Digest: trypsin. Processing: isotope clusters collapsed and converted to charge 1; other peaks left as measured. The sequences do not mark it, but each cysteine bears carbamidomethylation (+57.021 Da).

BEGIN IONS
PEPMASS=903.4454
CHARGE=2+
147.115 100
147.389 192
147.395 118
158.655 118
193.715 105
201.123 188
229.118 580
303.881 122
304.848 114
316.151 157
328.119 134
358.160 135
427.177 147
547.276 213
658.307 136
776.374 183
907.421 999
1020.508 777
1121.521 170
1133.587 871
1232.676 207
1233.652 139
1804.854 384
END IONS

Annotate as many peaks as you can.
  147.115 y1+
  547.276 y5+
  776.374 y7+
  907.421 y8+
  1020.508 y9+
  1133.587 y10+
  1232.676 y11+
  229.118 b2+
  358.160 b3+
  658.307 y6-NH3+
  427.177 b4-H2O+
  201.123 a2+
  316.151 internal SEV

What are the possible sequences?
VEESEVIIMTQGEVDK
Confidence in the match: confident

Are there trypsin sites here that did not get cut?
No missed cleavages.

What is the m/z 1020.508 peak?
The peak at m/z 1020.508 is assigned to y9+, which represents the last 9 residues (IMTQGEVDK), charge 1+.